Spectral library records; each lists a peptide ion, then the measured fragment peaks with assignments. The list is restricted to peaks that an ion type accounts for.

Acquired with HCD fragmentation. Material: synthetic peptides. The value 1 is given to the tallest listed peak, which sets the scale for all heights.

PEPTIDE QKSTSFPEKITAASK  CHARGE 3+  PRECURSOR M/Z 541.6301
129.102,0.044 "y1-H2O+"
147.113,0.012 "y1+"
234.145,0.011 "y2+"
239.150,0.019 "b2-H2O+"
240.134,0.035 "b2-NH3+"
472.774,0.055 "y9++"
477.268,0.019 "y5+"
532.276,0.010 "b5+"
535.627,0.423 "parent-H2O+++"
535.957,1.000 "parent-NH3+++"
546.311,0.014 "y10++"
589.826,0.014 "y11++"
590.346,0.033 "y6+"
640.353,0.020 "y12++"
661.328,0.012 "b6-H2O+"
662.321,0.016 "b6-NH3+"
674.860,0.010 "y13-H2O++"
683.864,0.118 "y13++"
718.443,0.012 "y7+"
944.543,0.018 "y9+"
How sure: 0.99